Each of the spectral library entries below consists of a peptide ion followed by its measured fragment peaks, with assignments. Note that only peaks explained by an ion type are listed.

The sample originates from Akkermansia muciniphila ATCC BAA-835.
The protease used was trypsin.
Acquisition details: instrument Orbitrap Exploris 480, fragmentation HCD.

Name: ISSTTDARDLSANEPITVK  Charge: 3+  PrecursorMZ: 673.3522
129.102[13] = y1-H2O;130.086[6] = y1-NH3;147.113[17] = y1;173.128[41] = a2;183.113[8] = b2-H2O;183.149[5] = int(PI-CO)
201.123[31] = b2;211.145[4] = int(PI);246.181[9] = y2;270.145[7] = b3-H2O;294.181[11] = int(PIT-H2O);312.191[7] = int(PIT)
347.229[20] = y3;557.366[32] = y5;686.412[4] = y6;707.388[27] = y13++;764.901[10] = y14++;800.459[7] = y7
815.426[21] = y15++;865.949[19] = y16++;871.490[6] = y8;900.462[5] = y17-H2O++;900.958[7] = y17-NH3++;909.467[85] = y17++
943.979[11] = y18-H2O++;944.475[16] = y18-NH3++;947.444[7] = b9;952.982[100] = y18++
Match probability: 99%

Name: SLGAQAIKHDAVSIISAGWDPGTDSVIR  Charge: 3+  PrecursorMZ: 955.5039
159.091[4] = imm. W;173.128[17] = a2;175.119[4] = y1;201.123[10] = b2;258.145[8] = b3;329.182[6] = b4
422.730[8] = y8++;474.304[10] = y4;510.268[4] = b6-H2O;511.273[4] = b10++;528.278[5] = b6;546.793[6] = b11++
596.328[12] = b12++;630.839[15] = b13-H2O++;631.341[15] = b13-H2O++ iso1;639.844[22] = b13++;640.345[24] = b13++ iso1;641.356[5] = b7
687.381[14] = b14-H2O++;687.881[16] = b14-H2O++ iso1;696.386[17] = b14++;696.887[18] = b14++ iso1;747.399[5] = y7;752.928[7] = b15++
753.427[11] = b15++ iso1;787.440[6] = b16-H2O++;787.938[10] = b16-NH3++;796.445[5] = b16++;796.944[8] = b16++ iso1;822.956[3] = b17-H2O++
823.456[7] = b17-NH3++;844.453[100] = y8;860.474[5] = b18++;860.973[7] = b18++ iso1;959.480[23] = y9;1011.035[4] = b20++
1092.580[3] = b11;1145.560[13] = y10;1191.649[7] = b12;1192.651[7] = b12 iso1;1202.582[31] = y11;1273.618[11] = y12
1274.621[12] = y12 iso1;1360.651[21] = y13;1361.651[23] = y13 iso1;1391.767[4] = b14;1392.766[4] = b14 iso1;1473.736[6] = y14
1474.737[7] = y14 iso1
Match probability: 99%

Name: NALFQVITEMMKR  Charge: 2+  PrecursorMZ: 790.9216
101.071[26] = imm. Q;102.055[17] = imm. E;104.053[24] = imm. M;120.081[93] = imm. F;158.093[34] = a2;175.119[34] = y1
186.087[60] = b2;228.135[19] = int(QV);299.172[100] = b3;565.293[18] = y4;641.834[16] = y10++;642.340[22] = y10++ iso1
694.339[20] = y5;795.391[59] = y6;891.440[16] = y7-NH3;908.470[95] = y7;1007.538[84] = y8;1118.580[18] = y9-NH3
1135.596[87] = y9;1282.663[83] = y10
Match probability: 99%